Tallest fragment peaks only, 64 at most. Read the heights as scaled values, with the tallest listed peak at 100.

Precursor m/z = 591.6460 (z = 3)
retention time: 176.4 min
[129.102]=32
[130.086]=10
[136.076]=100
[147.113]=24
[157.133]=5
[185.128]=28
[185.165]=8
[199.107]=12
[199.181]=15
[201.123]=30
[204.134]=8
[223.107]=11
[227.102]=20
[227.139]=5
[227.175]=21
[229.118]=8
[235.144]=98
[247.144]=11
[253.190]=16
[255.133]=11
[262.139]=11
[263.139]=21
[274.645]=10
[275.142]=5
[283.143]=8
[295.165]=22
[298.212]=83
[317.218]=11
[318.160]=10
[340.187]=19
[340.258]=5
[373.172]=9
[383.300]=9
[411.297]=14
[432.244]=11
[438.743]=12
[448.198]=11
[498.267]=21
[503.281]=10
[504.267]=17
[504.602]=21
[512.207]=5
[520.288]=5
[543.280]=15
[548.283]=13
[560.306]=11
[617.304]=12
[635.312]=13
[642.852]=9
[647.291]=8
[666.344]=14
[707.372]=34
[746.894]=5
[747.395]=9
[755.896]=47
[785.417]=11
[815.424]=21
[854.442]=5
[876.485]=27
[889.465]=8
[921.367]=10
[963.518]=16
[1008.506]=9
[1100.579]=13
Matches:
1. YVPELAHSPLYIQDK | 99%
Mass error: +0.9 ppm
Backbone bonds with an ion: 10 of 14
Protein's organism: Homo sapiens
Neutral mass: 1771.916 Da
Order taken from the database: Y1-V2, L5-A6, P9-L10, I12-Q13
Peaks accounted for: 129.102 y1-H2O | 130.086 y1-NH3 | 136.076 imm(Y) | 147.113 y1 | 157.133 internal LA-CO | 185.128 internal LA | 199.107 internal PE-CO | 227.102 internal PE | 235.144 a2 | 262.139 y2 | 263.139 b2 | 340.187 internal PEL | 373.172 y3-NH3 | 438.743 y7++ | 503.281 y4 | 504.267 y13+++ | 504.602 y13+++ isotope | 548.283 internal PELAH | 635.312 internal PELAHS | 642.852 y11++ | 666.344 y5 | 707.372 y12++ | 746.894 y13-H2O++ | 747.395 b13-H2O++ | 755.896 y13++ | 876.485 y7 | 963.518 y8 | 1100.579 y9

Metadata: Taxon: Homo sapiens. Sample details: material: peripheral blood mononuclear cell nuclear extract; treatment: none (nuclear proteome); extract: nuclear extract, FASP digest; method: label-free, SAX fractionation; fraction: SAX pH 8. Precursor fragmentation: HCD.